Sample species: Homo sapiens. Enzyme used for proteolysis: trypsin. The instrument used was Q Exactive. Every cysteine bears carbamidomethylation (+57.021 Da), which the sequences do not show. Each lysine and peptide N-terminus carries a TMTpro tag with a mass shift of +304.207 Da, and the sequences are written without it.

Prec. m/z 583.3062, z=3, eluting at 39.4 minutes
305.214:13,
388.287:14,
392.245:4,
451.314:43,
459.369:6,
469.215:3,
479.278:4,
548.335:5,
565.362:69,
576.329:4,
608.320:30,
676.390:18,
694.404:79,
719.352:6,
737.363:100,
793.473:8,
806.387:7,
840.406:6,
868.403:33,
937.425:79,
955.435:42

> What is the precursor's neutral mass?
1746.897 Da = 3 × (m/z − 1.00728).

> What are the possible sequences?
SSEEMSVENK (firm)

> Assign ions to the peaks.
whole tag 305.214; b1 392.245; y1 451.314; b2 479.278; y2-NH3 548.335; y2 565.362; b3 608.320; y3-H2O 676.390; y3 694.404; b4-H2O 719.352; b4 737.363; y4 793.473; a5 840.406; b5 868.403; b6-H2O 937.425; b6 955.435

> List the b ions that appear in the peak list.
b1, b2, b3, b4, b5 and b6.

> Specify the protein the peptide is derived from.
Serine/threonine-protein phosphatase 4 regulatory subunit 1 (PPP4R1, Q8TF05), residues 338 to 347.

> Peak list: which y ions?
y1, y2, y3 and y4.

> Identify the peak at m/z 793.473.
At m/z 793.473: y4, corresponding to the last 4 residues (VENK), charge 1+.